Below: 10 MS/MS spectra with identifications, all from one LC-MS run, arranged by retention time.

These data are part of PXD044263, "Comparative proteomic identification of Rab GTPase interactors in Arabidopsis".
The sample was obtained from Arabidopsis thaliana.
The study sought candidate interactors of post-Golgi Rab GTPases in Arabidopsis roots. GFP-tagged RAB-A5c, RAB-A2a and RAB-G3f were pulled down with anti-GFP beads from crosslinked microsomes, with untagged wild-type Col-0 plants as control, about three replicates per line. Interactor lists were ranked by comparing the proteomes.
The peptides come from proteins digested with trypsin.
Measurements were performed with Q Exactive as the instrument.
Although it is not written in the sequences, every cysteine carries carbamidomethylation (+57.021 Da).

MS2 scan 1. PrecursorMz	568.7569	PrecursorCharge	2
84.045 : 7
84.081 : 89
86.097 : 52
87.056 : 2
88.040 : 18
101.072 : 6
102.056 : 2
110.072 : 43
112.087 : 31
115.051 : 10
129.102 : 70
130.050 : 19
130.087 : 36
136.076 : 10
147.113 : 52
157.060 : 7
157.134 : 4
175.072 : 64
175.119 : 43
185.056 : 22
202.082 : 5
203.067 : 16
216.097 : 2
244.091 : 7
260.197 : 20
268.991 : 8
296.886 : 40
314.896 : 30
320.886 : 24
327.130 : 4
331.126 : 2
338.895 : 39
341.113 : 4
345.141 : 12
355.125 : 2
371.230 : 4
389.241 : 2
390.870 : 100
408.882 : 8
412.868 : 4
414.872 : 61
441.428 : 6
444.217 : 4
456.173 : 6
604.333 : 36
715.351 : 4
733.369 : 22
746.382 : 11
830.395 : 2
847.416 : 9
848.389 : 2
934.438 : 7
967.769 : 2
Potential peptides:
  DSSNESQEIK - 99%
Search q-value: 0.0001
Protein's organism: Arabidopsis thaliana
Measured neutral mass: 1135.499 Da
Annotated peaks:
84.045 : 7 [immonium E-H2O]
84.081 : 89 [immonium K-NH3]
86.097 : 52 [immonium L/I]
87.056 : 2 [immonium N]
88.040 : 18 [a1]
101.072 : 6 [immonium Q]
102.056 : 2 [immonium E]
110.072 : 43 [unknown]
112.087 : 31 [unknown]
115.051 : 10 [unknown]
129.102 : 70 [y1-H2O]
130.050 : 19 [unknown]
130.087 : 36 [y1-NH3]
136.076 : 10 [unknown]
147.113 : 52 [y1]
157.060 : 7 [unknown]
157.134 : 4 [unknown]
175.072 : 64 [a2]
175.119 : 43 [unknown]
185.056 : 22 [b2-H2O]
202.082 : 5 [unknown]
203.067 : 16 [b2]
216.097 : 2 [unknown]
244.091 : 7 [unknown]
260.197 : 20 [y2]
268.991 : 8 [unknown]
296.886 : 40 [unknown]
314.896 : 30 [unknown]
320.886 : 24 [unknown]
327.130 : 4 [int. ESQ-H2O]
331.126 : 2 [int. SNE]
338.895 : 39 [unknown]
341.113 : 4 [unknown]
345.141 : 12 [int. ESQ]
355.125 : 2 [unknown]
371.230 : 4 [y3-H2O]
389.241 : 2 [y3]
390.870 : 100 [unknown]
408.882 : 8 [unknown]
412.868 : 4 [unknown]
414.872 : 61 [unknown]
441.428 : 6 [unknown]
444.217 : 4 [unknown]
456.173 : 6 [unknown]
604.333 : 36 [y5]
715.351 : 4 [unknown]
733.369 : 22 [y6]
746.382 : 11 [unknown]
830.395 : 2 [y7-NH3]
847.416 : 9 [y7]
848.389 : 2 [unknown]
934.438 : 7 [y8]
967.769 : 2 [unknown]

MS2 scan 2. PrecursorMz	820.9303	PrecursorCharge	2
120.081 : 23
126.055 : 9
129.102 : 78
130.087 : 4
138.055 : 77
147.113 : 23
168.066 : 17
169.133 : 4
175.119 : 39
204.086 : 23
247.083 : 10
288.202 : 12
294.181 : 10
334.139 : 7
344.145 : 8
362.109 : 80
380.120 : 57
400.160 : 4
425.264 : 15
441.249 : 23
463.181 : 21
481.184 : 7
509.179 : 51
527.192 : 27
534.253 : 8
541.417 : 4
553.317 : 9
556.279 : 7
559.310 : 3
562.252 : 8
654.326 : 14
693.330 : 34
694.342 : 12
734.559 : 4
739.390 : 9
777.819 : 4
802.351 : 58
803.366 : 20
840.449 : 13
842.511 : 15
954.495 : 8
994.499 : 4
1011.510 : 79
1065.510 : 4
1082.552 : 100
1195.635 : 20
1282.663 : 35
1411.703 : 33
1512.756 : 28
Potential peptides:
  KTESLAGNTWQHLR - 99%
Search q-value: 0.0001
Measured neutral mass: 1639.846 Da
Annotated peaks:
120.081 : 23 [unknown]
126.055 : 9 [unknown]
129.102 : 78 [unknown]
130.087 : 4 [unknown]
138.055 : 77 [unknown]
147.113 : 23 [unknown]
168.066 : 17 [unknown]
169.133 : 4 [unknown]
175.119 : 39 [y1]
204.086 : 23 [unknown]
247.083 : 10 [unknown]
288.202 : 12 [y2]
294.181 : 10 [unknown]
334.139 : 7 [unknown]
344.145 : 8 [unknown]
362.109 : 80 [unknown]
380.120 : 57 [unknown]
400.160 : 4 [unknown]
425.264 : 15 [y3]
441.249 : 23 [unknown]
463.181 : 21 [unknown]
481.184 : 7 [unknown]
509.179 : 51 [unknown]
527.192 : 27 [unknown]
534.253 : 8 [unknown]
541.417 : 4 [unknown]
553.317 : 9 [y4]
556.279 : 7 [unknown]
559.310 : 3 [b5]
562.252 : 8 [unknown]
654.326 : 14 [unknown]
693.330 : 34 [unknown]
694.342 : 12 [unknown]
734.559 : 4 [unknown]
739.390 : 9 [y5]
777.819 : 4 [unknown]
802.351 : 58 [unknown]
803.366 : 20 [unknown]
840.449 : 13 [y6]
842.511 : 15 [unknown]
954.495 : 8 [y7]
994.499 : 4 [y8-NH3]
1011.510 : 79 [y8]
1065.510 : 4 [y9-NH3]
1082.552 : 100 [y9]
1195.635 : 20 [y10]
1282.663 : 35 [y11]
1411.703 : 33 [y12]
1512.756 : 28 [y13]

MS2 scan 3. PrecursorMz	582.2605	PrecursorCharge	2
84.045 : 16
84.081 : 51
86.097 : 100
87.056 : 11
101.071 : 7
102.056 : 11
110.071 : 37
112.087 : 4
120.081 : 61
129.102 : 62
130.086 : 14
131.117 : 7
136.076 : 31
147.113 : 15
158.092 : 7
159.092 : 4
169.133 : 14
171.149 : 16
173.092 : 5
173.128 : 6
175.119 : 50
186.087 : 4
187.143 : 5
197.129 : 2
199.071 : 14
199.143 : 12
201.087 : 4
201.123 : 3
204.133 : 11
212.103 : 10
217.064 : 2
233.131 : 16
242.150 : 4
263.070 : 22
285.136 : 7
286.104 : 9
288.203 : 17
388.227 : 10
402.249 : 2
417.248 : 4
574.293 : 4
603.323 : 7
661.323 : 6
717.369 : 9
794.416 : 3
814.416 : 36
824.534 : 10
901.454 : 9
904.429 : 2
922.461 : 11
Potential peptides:
  M[+15.9949]DSPNWELR - 99%
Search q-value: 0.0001
Measured neutral mass: 1162.506 Da
Annotated peaks:
84.045 : 16 [immonium E-H2O]
84.081 : 51 [unknown]
86.097 : 100 [immonium L/I]
87.056 : 11 [immonium N]
101.071 : 7 [unknown]
102.056 : 11 [immonium E]
110.071 : 37 [unknown]
112.087 : 4 [immonium R-NH3]
120.081 : 61 [unknown]
129.102 : 62 [unknown]
130.086 : 14 [unknown]
131.117 : 7 [unknown]
136.076 : 31 [unknown]
147.113 : 15 [unknown]
158.092 : 7 [y1-NH3]
159.092 : 4 [immonium W]
169.133 : 14 [unknown]
171.149 : 16 [unknown]
173.092 : 5 [unknown]
173.128 : 6 [unknown]
175.119 : 50 [y1]
186.087 : 4 [unknown]
187.143 : 5 [unknown]
197.129 : 2 [unknown]
199.071 : 14 [b2-CH4SO]
199.143 : 12 [unknown]
201.087 : 4 [unknown]
201.123 : 3 [unknown]
204.133 : 11 [unknown]
212.103 : 10 [unknown]
217.064 : 2 [unknown]
233.131 : 16 [unknown]
242.150 : 4 [unknown]
263.070 : 22 [b2]
285.136 : 7 [unknown]
286.104 : 9 [b3-CH4SO]
288.203 : 17 [y2]
388.227 : 10 [unknown]
402.249 : 2 [unknown]
417.248 : 4 [y3]
574.293 : 4 [unknown]
603.323 : 7 [y4]
661.323 : 6 [unknown]
717.369 : 9 [y5]
794.416 : 3 [unknown]
814.416 : 36 [y6]
824.534 : 10 [unknown]
901.454 : 9 [y7]
904.429 : 2 [unknown]
922.461 : 11 [unknown]

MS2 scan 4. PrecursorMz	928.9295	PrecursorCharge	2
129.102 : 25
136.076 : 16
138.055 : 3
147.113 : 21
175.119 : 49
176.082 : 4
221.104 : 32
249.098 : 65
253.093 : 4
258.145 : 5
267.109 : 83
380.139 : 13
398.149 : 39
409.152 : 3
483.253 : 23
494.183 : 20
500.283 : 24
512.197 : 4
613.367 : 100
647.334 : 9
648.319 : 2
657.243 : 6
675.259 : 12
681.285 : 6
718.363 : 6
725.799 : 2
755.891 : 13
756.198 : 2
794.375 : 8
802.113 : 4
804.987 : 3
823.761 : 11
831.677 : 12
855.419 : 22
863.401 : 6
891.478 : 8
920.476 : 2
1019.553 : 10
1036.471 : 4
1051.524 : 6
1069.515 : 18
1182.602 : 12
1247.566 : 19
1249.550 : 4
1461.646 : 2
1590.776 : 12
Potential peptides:
  EHMNYIVDHAEEIEK - 99%
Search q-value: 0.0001
Protein's organism: Arabidopsis thaliana
Measured neutral mass: 1855.844 Da
Annotated peaks:
129.102 : 25 [y1-H2O]
136.076 : 16 [immonium Y]
138.055 : 3 [unknown]
147.113 : 21 [y1]
175.119 : 49 [unknown]
176.082 : 4 [unknown]
221.104 : 32 [unknown]
249.098 : 65 [b2-H2O]
253.093 : 4 [int. DH]
258.145 : 5 [y2-H2O]
267.109 : 83 [b2]
380.139 : 13 [b3-H2O]
398.149 : 39 [b3]
409.152 : 3 [int. MNY]
483.253 : 23 [unknown]
494.183 : 20 [b4-H2O]
500.283 : 24 [unknown]
512.197 : 4 [b4]
613.367 : 100 [unknown]
647.334 : 9 [y5]
648.319 : 2 [unknown]
657.243 : 6 [b5-H2O]
675.259 : 12 [b5]
681.285 : 6 [unknown]
718.363 : 6 [y6]
725.799 : 2 [b12-H2O++]
755.891 : 13 [unknown]
756.198 : 2 [unknown]
794.375 : 8 [unknown]
802.113 : 4 [unknown]
804.987 : 3 [unknown]
823.761 : 11 [unknown]
831.677 : 12 [unknown]
855.419 : 22 [y7]
863.401 : 6 [unknown]
891.478 : 8 [unknown]
920.476 : 2 [unknown]
1019.553 : 10 [unknown]
1036.471 : 4 [unknown]
1051.524 : 6 [unknown]
1069.515 : 18 [y9]
1182.602 : 12 [y10]
1247.566 : 19 [unknown]
1249.550 : 4 [unknown]
1461.646 : 2 [unknown]
1590.776 : 12 [unknown]

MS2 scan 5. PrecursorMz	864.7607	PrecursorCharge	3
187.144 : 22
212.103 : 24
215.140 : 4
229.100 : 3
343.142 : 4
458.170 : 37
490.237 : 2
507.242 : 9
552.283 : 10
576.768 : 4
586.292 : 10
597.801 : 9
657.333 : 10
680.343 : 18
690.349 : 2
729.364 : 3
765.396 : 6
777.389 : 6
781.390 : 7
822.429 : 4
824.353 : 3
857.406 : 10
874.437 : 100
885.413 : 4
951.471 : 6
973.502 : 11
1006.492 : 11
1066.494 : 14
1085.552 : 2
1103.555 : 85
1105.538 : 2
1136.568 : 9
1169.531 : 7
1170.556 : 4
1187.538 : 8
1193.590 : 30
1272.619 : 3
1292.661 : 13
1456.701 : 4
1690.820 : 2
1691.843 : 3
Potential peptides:
  DRTGGVAGGNQSSIVGYVPSSLSNNR - 99%
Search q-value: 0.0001
Measured neutral mass: 2591.260 Da
Annotated peaks:
187.144 : 22 [unknown]
212.103 : 24 [unknown]
215.140 : 4 [unknown]
229.100 : 3 [unknown]
343.142 : 4 [unknown]
458.170 : 37 [unknown]
490.237 : 2 [y4]
507.242 : 9 [b11++]
552.283 : 10 [unknown]
576.768 : 4 [unknown]
586.292 : 10 [b6]
597.801 : 9 [unknown]
657.333 : 10 [b7]
680.343 : 18 [unknown]
690.349 : 2 [y6]
729.364 : 3 [unknown]
765.396 : 6 [unknown]
777.389 : 6 [y7]
781.390 : 7 [y15-H2O++]
822.429 : 4 [unknown]
824.353 : 3 [unknown]
857.406 : 10 [y8-NH3]
874.437 : 100 [y8]
885.413 : 4 [b10]
951.471 : 6 [unknown]
973.502 : 11 [y9]
1006.492 : 11 [unknown]
1066.494 : 14 [unknown]
1085.552 : 2 [unknown]
1103.555 : 85 [unknown]
1105.538 : 2 [unknown]
1136.568 : 9 [y10]
1169.531 : 7 [b13-H2O]
1170.556 : 4 [unknown]
1187.538 : 8 [b13]
1193.590 : 30 [y11]
1272.619 : 3 [unknown]
1292.661 : 13 [y12]
1456.701 : 4 [b16]
1690.820 : 2 [y16-NH3]
1691.843 : 3 [unknown]

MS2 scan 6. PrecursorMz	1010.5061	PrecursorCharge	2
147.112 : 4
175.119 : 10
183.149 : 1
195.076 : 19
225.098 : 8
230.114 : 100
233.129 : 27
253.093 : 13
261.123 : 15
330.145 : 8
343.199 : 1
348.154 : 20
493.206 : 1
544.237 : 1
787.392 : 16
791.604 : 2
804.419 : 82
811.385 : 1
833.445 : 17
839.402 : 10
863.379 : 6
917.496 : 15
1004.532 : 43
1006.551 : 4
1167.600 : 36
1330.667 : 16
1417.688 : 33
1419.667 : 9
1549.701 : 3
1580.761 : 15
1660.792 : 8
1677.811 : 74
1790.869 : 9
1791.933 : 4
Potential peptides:
  TQLPYSYYSLPFCRPK - 99%
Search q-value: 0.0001
Protein's organism: Arabidopsis thaliana
Measured neutral mass: 2018.998 Da
Annotated peaks:
147.112 : 4 [y1]
175.119 : 10 [unknown]
183.149 : 1 [unknown]
195.076 : 19 [unknown]
225.098 : 8 [unknown]
230.114 : 100 [b2]
233.129 : 27 [int. PY-CO]
253.093 : 13 [unknown]
261.123 : 15 [int. PY]
330.145 : 8 [int. PYS-H2O]
343.199 : 1 [b3]
348.154 : 20 [int. PYS]
493.206 : 1 [unknown]
544.237 : 1 [unknown]
787.392 : 16 [y6-NH3]
791.604 : 2 [unknown]
804.419 : 82 [y6]
811.385 : 1 [unknown]
833.445 : 17 [unknown]
839.402 : 10 [y13++]
863.379 : 6 [unknown]
917.496 : 15 [y7]
1004.532 : 43 [y8]
1006.551 : 4 [unknown]
1167.600 : 36 [y9]
1330.667 : 16 [y10]
1417.688 : 33 [y11]
1419.667 : 9 [unknown]
1549.701 : 3 [unknown]
1580.761 : 15 [y12]
1660.792 : 8 [y13-NH3]
1677.811 : 74 [y13]
1790.869 : 9 [y14]
1791.933 : 4 [unknown]

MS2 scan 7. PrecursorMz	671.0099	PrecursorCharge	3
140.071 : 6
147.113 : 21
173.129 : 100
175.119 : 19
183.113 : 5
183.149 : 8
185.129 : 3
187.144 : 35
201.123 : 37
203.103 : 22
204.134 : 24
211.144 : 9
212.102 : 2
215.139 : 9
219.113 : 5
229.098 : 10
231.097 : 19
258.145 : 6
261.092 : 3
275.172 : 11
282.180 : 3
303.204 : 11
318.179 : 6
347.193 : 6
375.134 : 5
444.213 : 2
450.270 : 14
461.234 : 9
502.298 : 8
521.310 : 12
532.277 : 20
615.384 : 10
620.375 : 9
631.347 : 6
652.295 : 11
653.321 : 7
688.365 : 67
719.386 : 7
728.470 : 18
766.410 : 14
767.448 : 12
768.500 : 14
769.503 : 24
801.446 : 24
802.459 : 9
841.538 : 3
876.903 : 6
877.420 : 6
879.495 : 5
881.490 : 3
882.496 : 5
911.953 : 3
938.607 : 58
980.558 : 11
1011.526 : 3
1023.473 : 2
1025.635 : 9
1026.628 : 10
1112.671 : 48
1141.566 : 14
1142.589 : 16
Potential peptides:
  IAGNFGTYESAVLGVANAEK - 90%
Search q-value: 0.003
Measured neutral mass: 2010.008 Da
Annotated peaks:
140.071 : 6 [unknown]
147.113 : 21 [y1]
173.129 : 100 [unknown]
175.119 : 19 [unknown]
183.113 : 5 [unknown]
183.149 : 8 [unknown]
185.129 : 3 [b2]
187.144 : 35 [unknown]
201.123 : 37 [unknown]
203.103 : 22 [unknown]
204.134 : 24 [unknown]
211.144 : 9 [unknown]
212.102 : 2 [unknown]
215.139 : 9 [unknown]
219.113 : 5 [unknown]
229.098 : 10 [unknown]
231.097 : 19 [unknown]
258.145 : 6 [y2-H2O]
261.092 : 3 [unknown]
275.172 : 11 [unknown]
282.180 : 3 [unknown]
303.204 : 11 [unknown]
318.179 : 6 [unknown]
347.193 : 6 [y3]
375.134 : 5 [unknown]
444.213 : 2 [y4-NH3]
450.270 : 14 [unknown]
461.234 : 9 [y4]
502.298 : 8 [unknown]
521.310 : 12 [unknown]
532.277 : 20 [y5]
615.384 : 10 [unknown]
620.375 : 9 [unknown]
631.347 : 6 [y6]
652.295 : 11 [unknown]
653.321 : 7 [unknown]
688.365 : 67 [y7]
719.386 : 7 [unknown]
728.470 : 18 [unknown]
766.410 : 14 [unknown]
767.448 : 12 [unknown]
768.500 : 14 [unknown]
769.503 : 24 [unknown]
801.446 : 24 [y8]
802.459 : 9 [unknown]
841.538 : 3 [unknown]
876.903 : 6 [unknown]
877.420 : 6 [unknown]
879.495 : 5 [unknown]
881.490 : 3 [unknown]
882.496 : 5 [y9-H2O]
911.953 : 3 [unknown]
938.607 : 58 [unknown]
980.558 : 11 [unknown]
1011.526 : 3 [unknown]
1023.473 : 2 [unknown]
1025.635 : 9 [unknown]
1026.628 : 10 [unknown]
1112.671 : 48 [unknown]
1141.566 : 14 [unknown]
1142.589 : 16 [unknown]

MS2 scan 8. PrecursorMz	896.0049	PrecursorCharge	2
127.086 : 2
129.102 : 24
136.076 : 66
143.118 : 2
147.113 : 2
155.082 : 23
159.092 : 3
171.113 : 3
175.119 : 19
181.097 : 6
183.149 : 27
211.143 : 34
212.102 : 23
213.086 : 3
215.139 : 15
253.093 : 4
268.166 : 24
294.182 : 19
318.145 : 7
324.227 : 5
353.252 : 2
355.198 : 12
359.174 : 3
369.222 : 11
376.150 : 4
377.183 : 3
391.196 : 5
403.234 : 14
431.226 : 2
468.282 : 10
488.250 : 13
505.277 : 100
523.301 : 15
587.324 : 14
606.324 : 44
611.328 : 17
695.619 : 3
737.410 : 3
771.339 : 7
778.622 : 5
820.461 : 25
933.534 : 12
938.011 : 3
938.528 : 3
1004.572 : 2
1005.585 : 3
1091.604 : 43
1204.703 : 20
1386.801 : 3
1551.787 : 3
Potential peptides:
  GVYGPLISAITITPNFK - 99%
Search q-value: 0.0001
Measured neutral mass: 1789.995 Da
Annotated peaks:
127.086 : 2 [int. GP-CO]
129.102 : 24 [a2]
136.076 : 66 [immonium Y]
143.118 : 2 [unknown]
147.113 : 2 [y1]
155.082 : 23 [int. GP]
159.092 : 3 [unknown]
171.113 : 3 [unknown]
175.119 : 19 [unknown]
181.097 : 6 [unknown]
183.149 : 27 [int. PL-CO]
211.143 : 34 [int. PL]
212.102 : 23 [int. PN]
213.086 : 3 [unknown]
215.139 : 15 [int. IT]
253.093 : 4 [unknown]
268.166 : 24 [int. GPL]
294.182 : 19 [y2]
318.145 : 7 [int. YGP]
324.227 : 5 [int. PLI]
353.252 : 2 [unknown]
355.198 : 12 [unknown]
359.174 : 3 [b4-H2O]
369.222 : 11 [unknown]
376.150 : 4 [unknown]
377.183 : 3 [b4]
391.196 : 5 [y3-NH3]
403.234 : 14 [unknown]
431.226 : 2 [unknown]
468.282 : 10 [unknown]
488.250 : 13 [y4-NH3]
505.277 : 100 [y4]
523.301 : 15 [unknown]
587.324 : 14 [b6]
606.324 : 44 [y5]
611.328 : 17 [unknown]
695.619 : 3 [unknown]
737.410 : 3 [unknown]
771.339 : 7 [unknown]
778.622 : 5 [unknown]
820.461 : 25 [y7]
933.534 : 12 [y8]
938.011 : 3 [unknown]
938.528 : 3 [unknown]
1004.572 : 2 [y9]
1005.585 : 3 [unknown]
1091.604 : 43 [y10]
1204.703 : 20 [y11]
1386.801 : 3 [unknown]
1551.787 : 3 [unknown]

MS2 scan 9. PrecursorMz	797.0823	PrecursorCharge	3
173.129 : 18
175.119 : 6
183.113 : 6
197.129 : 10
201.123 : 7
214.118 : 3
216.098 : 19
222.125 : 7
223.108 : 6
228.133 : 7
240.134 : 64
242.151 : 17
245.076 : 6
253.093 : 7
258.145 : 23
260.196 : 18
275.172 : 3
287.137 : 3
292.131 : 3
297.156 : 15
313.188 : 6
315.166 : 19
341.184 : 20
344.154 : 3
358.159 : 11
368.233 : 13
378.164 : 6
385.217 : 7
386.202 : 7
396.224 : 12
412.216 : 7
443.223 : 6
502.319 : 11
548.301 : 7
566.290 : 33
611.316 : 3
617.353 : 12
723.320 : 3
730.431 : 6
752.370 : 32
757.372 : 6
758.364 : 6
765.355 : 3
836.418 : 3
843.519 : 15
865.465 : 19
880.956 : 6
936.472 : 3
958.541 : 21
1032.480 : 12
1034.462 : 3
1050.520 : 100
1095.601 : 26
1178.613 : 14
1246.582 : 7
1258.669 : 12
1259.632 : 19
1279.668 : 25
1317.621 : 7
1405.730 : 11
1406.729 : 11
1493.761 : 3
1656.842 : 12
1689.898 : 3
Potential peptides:
  EKGVSQAGVQFYHDLIDELIK - 99%
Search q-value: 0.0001
Measured neutral mass: 2388.225 Da
Annotated peaks:
173.129 : 18 [unknown]
175.119 : 6 [unknown]
183.113 : 6 [unknown]
197.129 : 10 [unknown]
201.123 : 7 [unknown]
214.118 : 3 [unknown]
216.098 : 19 [int. SQ]
222.125 : 7 [unknown]
223.108 : 6 [unknown]
228.133 : 7 [int. VQ]
240.134 : 64 [b2-H2O]
242.151 : 17 [unknown]
245.076 : 6 [int. DE]
253.093 : 7 [int. HD]
258.145 : 23 [b2]
260.196 : 18 [y2]
275.172 : 3 [unknown]
287.137 : 3 [unknown]
292.131 : 3 [unknown]
297.156 : 15 [b3-H2O]
313.188 : 6 [unknown]
315.166 : 19 [b3]
341.184 : 20 [unknown]
344.154 : 3 [int. SQAG]
358.159 : 11 [int. IDE]
368.233 : 13 [unknown]
378.164 : 6 [unknown]
385.217 : 7 [unknown]
386.202 : 7 [int. VSQA]
396.224 : 12 [b4-H2O]
412.216 : 7 [unknown]
443.223 : 6 [unknown]
502.319 : 11 [y4]
548.301 : 7 [y9++]
566.290 : 33 [b11++]
611.316 : 3 [b6-H2O]
617.353 : 12 [y5]
723.320 : 3 [unknown]
730.431 : 6 [y6]
752.370 : 32 [unknown]
757.372 : 6 [b8]
758.364 : 6 [unknown]
765.355 : 3 [b14-NH3++]
836.418 : 3 [unknown]
843.519 : 15 [y7]
865.465 : 19 [unknown]
880.956 : 6 [y15++]
936.472 : 3 [y16-NH3++]
958.541 : 21 [y8]
1032.480 : 12 [unknown]
1034.462 : 3 [unknown]
1050.520 : 100 [unknown]
1095.601 : 26 [y9]
1178.613 : 14 [unknown]
1246.582 : 7 [unknown]
1258.669 : 12 [y10]
1259.632 : 19 [unknown]
1279.668 : 25 [unknown]
1317.621 : 7 [unknown]
1405.730 : 11 [y11]
1406.729 : 11 [y11 isotope]
1493.761 : 3 [unknown]
1656.842 : 12 [unknown]
1689.898 : 3 [y14]

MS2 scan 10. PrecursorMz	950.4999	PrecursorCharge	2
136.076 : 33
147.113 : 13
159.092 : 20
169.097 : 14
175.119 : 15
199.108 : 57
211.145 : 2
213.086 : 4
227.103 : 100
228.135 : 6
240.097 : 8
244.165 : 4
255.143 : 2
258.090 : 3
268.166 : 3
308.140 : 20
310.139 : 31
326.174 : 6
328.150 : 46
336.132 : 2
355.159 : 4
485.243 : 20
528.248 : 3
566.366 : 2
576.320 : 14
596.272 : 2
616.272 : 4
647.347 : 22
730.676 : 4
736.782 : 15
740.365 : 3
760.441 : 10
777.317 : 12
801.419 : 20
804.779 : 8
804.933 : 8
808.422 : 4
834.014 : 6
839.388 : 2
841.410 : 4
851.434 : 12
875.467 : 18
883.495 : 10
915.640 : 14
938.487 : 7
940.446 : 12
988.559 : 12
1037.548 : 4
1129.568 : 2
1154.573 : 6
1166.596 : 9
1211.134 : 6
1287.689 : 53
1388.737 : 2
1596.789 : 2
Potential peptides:
  ATLPETPAMIDLAANMIK - 90%
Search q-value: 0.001
Measured neutral mass: 1898.985 Da
Annotated peaks:
136.076 : 33 [unknown]
147.113 : 13 [y1]
159.092 : 20 [unknown]
169.097 : 14 [unknown]
175.119 : 15 [unknown]
199.108 : 57 [unknown]
211.145 : 2 [unknown]
213.086 : 4 [unknown]
227.103 : 100 [unknown]
228.135 : 6 [unknown]
240.097 : 8 [unknown]
244.165 : 4 [unknown]
255.143 : 2 [unknown]
258.090 : 3 [unknown]
268.166 : 3 [b3-H2O]
308.140 : 20 [unknown]
310.139 : 31 [int. PET-H2O]
326.174 : 6 [unknown]
328.150 : 46 [int. PET]
336.132 : 2 [unknown]
355.159 : 4 [unknown]
485.243 : 20 [unknown]
528.248 : 3 [int. PAMID]
566.366 : 2 [unknown]
576.320 : 14 [y5]
596.272 : 2 [unknown]
616.272 : 4 [unknown]
647.347 : 22 [y6]
730.676 : 4 [unknown]
736.782 : 15 [unknown]
740.365 : 3 [unknown]
760.441 : 10 [y7]
777.317 : 12 [unknown]
801.419 : 20 [unknown]
804.779 : 8 [unknown]
804.933 : 8 [unknown]
808.422 : 4 [unknown]
834.014 : 6 [unknown]
839.388 : 2 [unknown]
841.410 : 4 [unknown]
851.434 : 12 [unknown]
875.467 : 18 [y8]
883.495 : 10 [unknown]
915.640 : 14 [unknown]
938.487 : 7 [unknown]
940.446 : 12 [unknown]
988.559 : 12 [y9]
1037.548 : 4 [unknown]
1129.568 : 2 [unknown]
1154.573 : 6 [unknown]
1166.596 : 9 [unknown]
1211.134 : 6 [unknown]
1287.689 : 53 [y12]
1388.737 : 2 [y13]
1596.789 : 2 [unknown]
Likely interfering peptide: DDPEVQFSWFVDDVEVHTAQTQPR/3 at m/z 949.11, with y1 175.119, y7 801.419, y8 938.487, y9 1037.548, y10 1166.596